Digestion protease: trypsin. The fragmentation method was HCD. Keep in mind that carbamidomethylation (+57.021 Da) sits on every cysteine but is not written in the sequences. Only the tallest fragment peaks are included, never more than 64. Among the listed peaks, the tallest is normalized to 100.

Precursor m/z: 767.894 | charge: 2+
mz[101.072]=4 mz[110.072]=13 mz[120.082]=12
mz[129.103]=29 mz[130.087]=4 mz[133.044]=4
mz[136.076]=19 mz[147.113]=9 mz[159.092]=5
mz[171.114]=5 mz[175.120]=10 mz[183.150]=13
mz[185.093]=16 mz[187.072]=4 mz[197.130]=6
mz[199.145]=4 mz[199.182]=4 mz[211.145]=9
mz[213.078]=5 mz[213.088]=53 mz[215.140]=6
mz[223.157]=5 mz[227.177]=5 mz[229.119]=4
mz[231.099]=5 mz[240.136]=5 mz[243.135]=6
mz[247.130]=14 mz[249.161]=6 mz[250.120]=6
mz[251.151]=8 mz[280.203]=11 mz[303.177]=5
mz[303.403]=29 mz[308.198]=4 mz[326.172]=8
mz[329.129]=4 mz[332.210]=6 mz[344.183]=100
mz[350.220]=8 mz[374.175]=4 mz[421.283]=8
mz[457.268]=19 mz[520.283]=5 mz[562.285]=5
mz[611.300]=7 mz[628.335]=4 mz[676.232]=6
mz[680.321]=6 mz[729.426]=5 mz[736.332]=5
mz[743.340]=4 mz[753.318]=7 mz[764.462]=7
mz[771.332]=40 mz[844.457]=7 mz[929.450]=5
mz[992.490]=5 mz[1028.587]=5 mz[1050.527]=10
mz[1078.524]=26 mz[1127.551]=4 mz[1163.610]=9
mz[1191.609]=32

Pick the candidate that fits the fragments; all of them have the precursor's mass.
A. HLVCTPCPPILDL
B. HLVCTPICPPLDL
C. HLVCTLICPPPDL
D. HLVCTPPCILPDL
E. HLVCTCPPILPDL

Option E. b and y ions with a match: 4 for A, 6 for B, 6 for C, 8 for D and 10 for E.

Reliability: very high
Explained peaks:
247.130	y2
344.183	y3
457.268	y4
764.462	y7
251.151	b2
350.220	b3
611.300	b5
771.332	b6
1078.524	b9
1191.609	b10
229.119	y2-H2O
326.172	y3-H2O
332.210	b3-H2O
753.318	b6-H2O
223.157	a2
743.340	a6
1050.527	a9
1163.610	a10
183.150	int(PI-CO)
185.093	int(PD-CO)
199.182	int(IL-CO)
211.145	int(PI)
213.088	int(PD)
227.177	int(IL)
308.198	int(PPI)
421.283	int(PPIL)
110.072	imm H
133.044	imm C(cam)